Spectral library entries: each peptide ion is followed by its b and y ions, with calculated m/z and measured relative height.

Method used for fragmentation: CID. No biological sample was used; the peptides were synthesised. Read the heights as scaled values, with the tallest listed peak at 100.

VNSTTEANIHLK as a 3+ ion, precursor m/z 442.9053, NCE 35
147.113 / 1.2 (y1), 199.132 / 0.5 (y3^2+), 214.119 / 19.3 (b2)
255.674 / 1.0 (y4^2+), 260.197 / 3.0 (y2), 301.151 / 2.7 (b3)
312.695 / 2.0 (y5^2+), 348.214 / 11.6 (y6^2+), 397.256 / 4.2 (y3)
402.198 / 0.5 (b4), 412.735 / 2.4 (y7^2+), 463.259 / 26.5 (y8^2+)
503.246 / 0.5 (b5), 510.340 / 3.0 (y4), 513.783 / 10.0 (y9^2+)
534.259 / 2.0 (b10^2+), 557.299 / 100.0 (y10^2+), 590.801 / 2.1 (b11^2+)
614.320 / 81.3 (y11^2+), 624.383 / 5.5 (y5), 632.289 / 1.6 (b6)
695.420 / 5.3 (y6), 703.326 / 0.2 (b7), 817.369 / 0.4 (b8)
824.462 / 1.6 (y7), 925.510 / 1.8 (y8), 930.453 / 0.1 (b9)
1026.558 / 0.2 (y9)

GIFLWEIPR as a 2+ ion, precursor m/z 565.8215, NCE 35
171.113 / 1.2 (b2), 175.119 / 2.3 (y1), 272.172 / 42.3 (y2)
318.181 / 31.7 (b3), 350.692 / 1.8 (y5^2+), 385.256 / 27.6 (y3)
407.235 / 1.6 (y6^2+), 431.265 / 34.4 (b4), 480.769 / 54.8 (y7^2+)
514.298 / 45.1 (y4), 537.311 / 2.7 (y8^2+), 617.345 / 28.5 (b5)
700.378 / 100.0 (y5), 746.387 / 23.8 (b6), 813.462 / 25.3 (y6)
859.471 / 49.9 (b7), 956.524 / 2.2 (b8), 960.530 / 15.2 (y7)

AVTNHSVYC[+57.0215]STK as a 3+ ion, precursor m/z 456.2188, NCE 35
147.113 / 0.1 (y1), 171.113 / 5.2 (b2), 248.115 / 0.1 (y4^2+)
248.160 / 0.1 (y2), 262.135 / 0.1 (b5^2+), 272.160 / 0.3 (b3)
305.651 / 0.1 (b6^2+), 329.647 / 1.8 (y5^2+), 335.193 / 0.2 (y3)
355.185 / 2.4 (b7^2+), 379.181 / 0.2 (y6^2+), 386.203 / 0.1 (b4)
422.697 / 0.6 (y7^2+), 436.717 / 0.6 (b8^2+), 491.227 / 0.9 (y8^2+)
495.223 / 1.1 (y4), 516.732 / 0.2 (b9^2+), 523.262 / 0.2 (b5)
548.248 / 2.3 (y9^2+), 560.248 / 0.1 (b10^2+), 598.772 / 100.0 (y10^2+)
610.294 / 0.3 (b6), 610.772 / 0.3 (b11^2+), 648.306 / 1.7 (y11^2+)
658.286 / 4.7 (y5), 709.363 / 0.7 (b7), 757.355 / 0.2 (y6)
844.387 / 0.2 (y7), 872.426 / 0.1 (b8), 981.446 / 0.1 (y8)

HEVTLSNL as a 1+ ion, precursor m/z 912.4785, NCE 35
267.109 / 13.6 (b2), 333.177 / 1.8 (y3), 366.177 / 32.2 (b3)
446.261 / 5.1 (y4), 467.225 / 24.0 (b4), 547.309 / 7.8 (y5)
580.309 / 100.0 (b5), 646.377 / 27.0 (y6), 667.341 / 75.0 (b6)
775.420 / 4.7 (y7), 781.384 / 82.8 (b7)

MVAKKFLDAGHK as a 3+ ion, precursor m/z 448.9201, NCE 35
147.113 / 4.2 (y1), 171.100 / 0.6 (y3^2+), 206.619 / 0.5 (y4^2+)
231.116 / 20.8 (b2), 264.132 / 0.4 (y5^2+), 279.675 / 0.8 (b5^2+)
284.172 / 1.7 (y2), 302.153 / 2.4 (b3), 320.674 / 7.4 (y6^2+)
341.193 / 2.0 (y3), 353.209 / 4.5 (b6^2+), 394.208 / 10.9 (y7^2+)
409.751 / 6.3 (b7^2+), 412.230 / 13.0 (y4), 430.248 / 6.4 (b4)
458.256 / 2.8 (y8^2+), 467.265 / 12.3 (b8^2+), 502.784 / 1.1 (b9^2+)
522.303 / 5.5 (y9^2+), 527.257 / 10.1 (y5), 557.822 / 100.0 (y10^2+)
558.343 / 100.0 (b5), 599.824 / 64.5 (b11^2+), 607.356 / 47.7 (y11^2+)
640.341 / 3.2 (y6), 705.412 / 2.5 (b6), 787.410 / 3.0 (y7)
818.496 / 0.4 (b7), 915.505 / 2.5 (y8), 933.523 / 1.1 (b8)
1004.560 / 0.2 (b9), 1043.600 / 0.1 (y9), 1061.581 / 0.4 (b10)

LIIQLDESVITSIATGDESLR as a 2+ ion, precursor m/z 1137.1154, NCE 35
340.259 / 4.7 (b3), 375.235 / 7.9 (y3), 504.278 / 13.7 (y4)
581.402 / 6.3 (b5), 619.305 / 8.2 (y5), 676.326 / 28.6 (y6)
681.367 / 1.4 (y13^2+), 696.429 / 6.5 (b6), 724.883 / 1.5 (y14^2+)
777.374 / 60.8 (y7), 789.404 / 1.2 (y15^2+), 825.472 / 14.5 (b7)
848.411 / 100.0 (y8), 903.460 / 5.1 (y17^2+), 912.504 / 5.1 (b8)
961.495 / 34.4 (y9), 967.489 / 11.2 (y18^2+), 1011.572 / 36.9 (b9)
1048.527 / 51.2 (y10), 1080.573 / 4.0 (y20^2+), 1124.656 / 18.7 (b10)
1149.575 / 65.9 (y11), 1225.704 / 26.9 (b11), 1262.659 / 60.8 (y12)
1312.736 / 6.8 (b12), 1361.727 / 9.9 (y13), 1425.820 / 6.3 (b13)
1448.759 / 12.9 (y14), 1496.857 / 14.7 (b14), 1577.802 / 6.5 (y15)
1597.905 / 6.4 (b15), 1654.926 / 6.3 (b16), 1692.829 / 11.2 (y16)
1769.953 / 1.9 (b17), 1805.913 / 2.6 (y17), 1898.996 / 3.2 (b18)
1933.971 / 1.2 (y18), 1986.028 / 2.0 (b19)

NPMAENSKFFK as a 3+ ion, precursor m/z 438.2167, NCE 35
147.113 / 3.3 (y1), 212.103 / 10.4 (b2), 221.128 / 0.5 (y3^2+)
285.176 / 1.3 (y4^2+), 294.181 / 1.4 (y2), 328.692 / 2.2 (y5^2+)
343.143 / 8.5 (b3), 385.713 / 4.9 (y6^2+), 436.700 / 0.1 (b8^2+)
441.250 / 5.2 (y3), 450.235 / 12.3 (y7^2+), 485.753 / 100.0 (y8^2+)
510.234 / 1.4 (b9^2+), 543.223 / 4.9 (b5), 551.273 / 64.4 (y9^2+)
569.345 / 2.6 (y4), 583.769 / 4.1 (b10^2+), 599.800 / 47.2 (y10^2+)
656.377 / 1.0 (y5), 657.266 / 2.4 (b6), 744.298 / 0.6 (b7)
770.420 / 1.0 (y6), 872.393 / 0.2 (b8), 899.462 / 0.4 (y7)
970.499 / 0.5 (y8), 1019.461 / 0.2 (b9)

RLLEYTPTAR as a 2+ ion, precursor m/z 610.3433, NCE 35
175.119 / 13.4 (y1), 246.156 / 7.0 (y2), 270.192 / 7.1 (b2)
273.156 / 0.4 (y5^2+), 338.195 / 2.8 (b5^2+), 347.204 / 1.5 (y3)
383.277 / 13.4 (b3), 388.719 / 2.8 (b6^2+), 419.209 / 1.9 (y7^2+)
437.245 / 0.8 (b7^2+), 444.257 / 20.8 (y4), 487.769 / 2.0 (b8^2+)
512.319 / 73.1 (b4), 523.287 / 2.0 (b9^2+), 532.293 / 2.0 (y9^2+)
545.304 / 17.5 (y5), 675.382 / 26.2 (b5), 708.367 / 100.0 (y6)
776.430 / 82.8 (b6), 837.410 / 25.4 (y7), 873.483 / 0.8 (b7)
950.494 / 43.8 (y8), 974.531 / 24.8 (b8), 1045.568 / 46.5 (b9)
1063.578 / 60.5 (y9)

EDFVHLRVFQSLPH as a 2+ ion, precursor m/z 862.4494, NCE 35
245.077 / 0.1 (b2), 253.130 / 12.4 (y2), 366.214 / 1.9 (y3)
392.145 / 0.6 (b3), 414.224 / 0.1 (y7^2+), 449.233 / 0.2 (b7^2+)
453.246 / 3.6 (y4), 491.214 / 0.7 (b4), 492.275 / 0.2 (y8^2+)
498.767 / 0.4 (b8^2+), 548.817 / 0.7 (y9^2+), 572.301 / 0.4 (b9^2+)
581.304 / 1.9 (y5), 617.346 / 4.8 (y10^2+), 628.273 / 2.7 (b5)
636.330 / 4.2 (b10^2+), 666.880 / 1.9 (y11^2+), 679.846 / 11.5 (b11^2+)
728.373 / 5.0 (y6), 736.388 / 11.6 (b12^2+), 740.415 / 32.6 (y12^2+)
741.357 / 23.0 (b6), 784.915 / 9.8 (b13^2+), 797.928 / 5.9 (y13^2+)
827.441 / 3.0 (y7), 897.458 / 3.2 (b7), 983.542 / 6.4 (y8)
996.526 / 4.8 (b8), 1096.626 / 4.9 (y9), 1143.595 / 6.5 (b9)
1233.685 / 4.0 (y10), 1271.653 / 11.1 (b10), 1332.754 / 0.3 (y11)
1358.685 / 4.6 (b11), 1471.769 / 100.0 (b12), 1479.822 / 0.1 (y12)
1568.822 / 0.6 (b13)